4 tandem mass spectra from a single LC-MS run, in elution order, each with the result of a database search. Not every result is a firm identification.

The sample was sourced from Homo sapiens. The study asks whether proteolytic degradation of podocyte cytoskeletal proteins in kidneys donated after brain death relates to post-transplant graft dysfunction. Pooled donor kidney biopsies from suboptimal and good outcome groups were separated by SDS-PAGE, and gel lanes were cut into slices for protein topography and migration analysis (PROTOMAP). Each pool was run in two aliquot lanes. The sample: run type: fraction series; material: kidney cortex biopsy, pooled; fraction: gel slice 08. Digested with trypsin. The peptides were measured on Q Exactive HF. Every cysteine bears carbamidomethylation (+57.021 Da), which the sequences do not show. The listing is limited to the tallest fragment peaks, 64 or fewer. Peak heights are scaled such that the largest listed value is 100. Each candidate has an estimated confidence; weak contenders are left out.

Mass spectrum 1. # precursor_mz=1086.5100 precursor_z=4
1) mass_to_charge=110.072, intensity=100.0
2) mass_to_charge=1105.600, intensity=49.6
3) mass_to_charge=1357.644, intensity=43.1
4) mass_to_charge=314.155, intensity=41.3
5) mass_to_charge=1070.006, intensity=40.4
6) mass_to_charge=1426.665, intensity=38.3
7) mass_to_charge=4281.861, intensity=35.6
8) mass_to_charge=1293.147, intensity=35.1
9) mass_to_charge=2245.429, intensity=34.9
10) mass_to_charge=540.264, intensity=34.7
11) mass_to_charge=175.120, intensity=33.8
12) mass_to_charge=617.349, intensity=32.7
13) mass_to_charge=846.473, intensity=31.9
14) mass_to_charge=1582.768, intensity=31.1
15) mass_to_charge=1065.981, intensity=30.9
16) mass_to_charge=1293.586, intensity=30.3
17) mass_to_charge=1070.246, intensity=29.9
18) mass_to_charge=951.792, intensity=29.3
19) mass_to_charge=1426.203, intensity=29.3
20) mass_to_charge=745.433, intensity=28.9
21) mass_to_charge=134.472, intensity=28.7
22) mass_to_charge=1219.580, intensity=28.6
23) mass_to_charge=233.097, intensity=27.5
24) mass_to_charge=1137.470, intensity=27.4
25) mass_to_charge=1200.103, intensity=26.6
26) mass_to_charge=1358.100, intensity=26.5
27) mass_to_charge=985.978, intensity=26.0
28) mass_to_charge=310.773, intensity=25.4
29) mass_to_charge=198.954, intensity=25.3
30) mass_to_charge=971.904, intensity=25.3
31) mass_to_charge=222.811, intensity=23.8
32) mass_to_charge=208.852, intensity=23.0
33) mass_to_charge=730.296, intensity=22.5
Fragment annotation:
175.120  y1
745.433  y6
846.473  y7
1105.600  y10
617.349  y11^2+
1200.103  y22^2+
1293.147  y24^2+
1357.644  y25^2+
1426.203  y26^2+
233.097  b2
540.264  b5
971.904  b16^2+
1137.470  b19^2+
314.155  b3-H2O
1426.665  b12-CH4SO
1070.006  p-CH4SO^4+
110.072  imm(H)
What it could be:
  MTVAHM(ox)WFDNQIHEADTTENQSGVSFDKTSATWLALSR with an M+2 precursor: probable, 85%
  something unlisted: outside chance, 15%
Explained intensity: 59%; Neutral mass: 4342.011 Da (M+2 peak)

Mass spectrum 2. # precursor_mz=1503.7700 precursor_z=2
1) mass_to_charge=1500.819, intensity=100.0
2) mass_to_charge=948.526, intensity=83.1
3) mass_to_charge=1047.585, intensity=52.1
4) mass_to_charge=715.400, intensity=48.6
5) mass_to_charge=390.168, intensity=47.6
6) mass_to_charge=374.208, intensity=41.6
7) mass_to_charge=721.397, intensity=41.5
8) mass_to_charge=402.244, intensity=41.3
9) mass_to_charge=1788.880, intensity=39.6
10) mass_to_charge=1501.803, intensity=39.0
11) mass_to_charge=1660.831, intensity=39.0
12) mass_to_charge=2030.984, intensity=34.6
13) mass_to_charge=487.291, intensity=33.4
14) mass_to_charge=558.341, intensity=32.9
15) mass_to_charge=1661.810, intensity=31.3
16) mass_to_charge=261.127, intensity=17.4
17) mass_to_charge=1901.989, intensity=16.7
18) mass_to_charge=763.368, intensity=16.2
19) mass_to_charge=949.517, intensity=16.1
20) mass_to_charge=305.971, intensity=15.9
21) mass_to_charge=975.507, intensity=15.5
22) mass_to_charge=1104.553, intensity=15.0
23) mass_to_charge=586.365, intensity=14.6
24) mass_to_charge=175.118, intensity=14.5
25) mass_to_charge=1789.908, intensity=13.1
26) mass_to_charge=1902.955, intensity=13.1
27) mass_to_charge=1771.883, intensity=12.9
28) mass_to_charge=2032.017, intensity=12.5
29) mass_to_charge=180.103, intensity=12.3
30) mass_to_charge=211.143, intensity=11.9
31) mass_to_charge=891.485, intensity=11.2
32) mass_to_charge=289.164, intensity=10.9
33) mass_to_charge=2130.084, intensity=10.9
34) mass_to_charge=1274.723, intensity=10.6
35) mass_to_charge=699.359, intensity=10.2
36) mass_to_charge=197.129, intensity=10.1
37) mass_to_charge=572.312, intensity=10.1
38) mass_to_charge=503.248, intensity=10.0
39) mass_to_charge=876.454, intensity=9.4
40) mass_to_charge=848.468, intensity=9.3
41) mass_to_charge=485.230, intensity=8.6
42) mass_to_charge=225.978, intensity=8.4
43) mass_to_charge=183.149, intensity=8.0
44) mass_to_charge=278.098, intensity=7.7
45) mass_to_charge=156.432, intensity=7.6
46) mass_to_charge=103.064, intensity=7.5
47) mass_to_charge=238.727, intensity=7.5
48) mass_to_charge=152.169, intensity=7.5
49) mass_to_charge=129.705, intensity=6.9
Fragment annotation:
175.118  y1
289.164  y2
402.244  y3
558.341  y5
721.397  y6
948.526  y9
1047.585  y10
1274.723  y12
1500.819  y14
1660.831  y15
1788.880  y16
1901.989  y17
2130.084  y19
261.127  b2
390.168  b3
763.368  b6
876.454  b7
975.507  b8
1104.553  b9
1771.883  y16-NH3
197.129  b2-CH4SO
183.149  PI-CO internal
211.143  PI internal
374.208  PIY internal
487.291  PIYL internal
503.248  EPIY internal
715.400  PIYLVE internal
What it could be:
  LM(ox)EPIYLVEIQCPEQVVGGIYGVLNR with an M+1 precursor: favoured, 70%
  LM(ox)EPIYLVEIQ(deam)CPEQVVGGIYGVLNR: outside chance, 15%
  something unlisted: outside chance, 15%
Either deamidation, or the instrument picked a heavier isotope.
Neutral mass: 3005.525 Da (M+1 peak)

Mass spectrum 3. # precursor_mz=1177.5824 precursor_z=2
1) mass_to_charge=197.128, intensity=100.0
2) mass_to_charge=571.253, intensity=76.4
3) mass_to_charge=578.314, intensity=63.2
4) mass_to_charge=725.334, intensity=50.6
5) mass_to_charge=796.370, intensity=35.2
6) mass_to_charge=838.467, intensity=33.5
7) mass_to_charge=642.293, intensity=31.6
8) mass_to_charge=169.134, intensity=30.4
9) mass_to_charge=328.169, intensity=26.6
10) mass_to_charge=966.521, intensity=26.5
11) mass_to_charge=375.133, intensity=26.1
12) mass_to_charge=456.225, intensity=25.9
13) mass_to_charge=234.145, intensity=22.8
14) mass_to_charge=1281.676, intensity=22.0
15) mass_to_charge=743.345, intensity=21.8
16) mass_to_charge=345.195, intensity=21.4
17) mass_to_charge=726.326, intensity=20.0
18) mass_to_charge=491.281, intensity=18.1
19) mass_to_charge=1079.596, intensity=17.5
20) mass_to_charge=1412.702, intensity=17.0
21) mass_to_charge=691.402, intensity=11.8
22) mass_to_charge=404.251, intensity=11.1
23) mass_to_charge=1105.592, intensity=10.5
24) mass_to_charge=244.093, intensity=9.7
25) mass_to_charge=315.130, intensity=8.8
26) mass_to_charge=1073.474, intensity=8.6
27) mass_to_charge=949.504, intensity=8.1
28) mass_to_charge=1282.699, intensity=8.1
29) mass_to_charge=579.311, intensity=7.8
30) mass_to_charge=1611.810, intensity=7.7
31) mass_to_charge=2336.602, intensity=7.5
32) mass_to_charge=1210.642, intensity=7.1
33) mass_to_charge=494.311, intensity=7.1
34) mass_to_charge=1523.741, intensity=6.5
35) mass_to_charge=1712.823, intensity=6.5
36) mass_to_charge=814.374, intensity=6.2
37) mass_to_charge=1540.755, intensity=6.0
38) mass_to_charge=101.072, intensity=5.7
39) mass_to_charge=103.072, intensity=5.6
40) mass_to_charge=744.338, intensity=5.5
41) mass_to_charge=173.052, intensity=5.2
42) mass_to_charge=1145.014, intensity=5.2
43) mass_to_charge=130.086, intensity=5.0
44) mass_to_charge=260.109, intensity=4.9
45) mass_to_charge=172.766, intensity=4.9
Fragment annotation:
234.145  y2
404.251  y4
491.281  y5
578.314  y6
691.402  y7
838.467  y8
966.521  y9
1079.596  y10
1210.642  y11
1281.676  y12
1412.702  y13
1611.810  y15
197.128  b2
328.169  b3
456.225  b4
571.253  b5
642.293  b6
743.345  b7
814.374  b8
1073.474  b10
130.086  y1-NH3
949.504  y9-NH3
1523.741  y14-NH3
725.334  b7-H2O
796.370  b8-H2O
169.134  a2
244.093  QD internal
315.130  QDA internal
375.133  MQD internal
101.072  imm(Q)
What it could be:
  (+26)-VAMQDATAQMAMLQFISSGLSK: probable, 90%
Precursor error: +0.9 ppm; Explained intensity: 85%; Neutral mass: 2353.150 Da

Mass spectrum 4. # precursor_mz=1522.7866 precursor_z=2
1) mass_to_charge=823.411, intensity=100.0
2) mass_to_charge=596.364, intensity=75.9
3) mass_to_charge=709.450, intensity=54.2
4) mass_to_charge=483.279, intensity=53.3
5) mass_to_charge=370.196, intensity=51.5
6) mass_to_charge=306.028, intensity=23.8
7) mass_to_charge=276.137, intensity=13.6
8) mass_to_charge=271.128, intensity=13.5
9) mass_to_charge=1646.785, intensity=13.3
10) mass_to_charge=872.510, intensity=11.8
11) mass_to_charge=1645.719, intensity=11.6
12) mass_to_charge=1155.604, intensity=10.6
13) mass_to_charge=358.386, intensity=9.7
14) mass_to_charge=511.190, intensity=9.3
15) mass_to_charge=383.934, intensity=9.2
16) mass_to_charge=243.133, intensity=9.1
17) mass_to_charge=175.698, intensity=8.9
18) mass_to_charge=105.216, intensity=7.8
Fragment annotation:
823.411  y7
271.128  b2
370.196  b3
483.279  b4
596.364  b5
709.450  b6
872.510  b7
243.133  a2
What it could be:
  (ac)-DLVILLYETALLSSGFSLEDPQTHANR: uncertain, 40%
  something unlisted: uncertain, 60%
Neutral mass: 3043.559 Da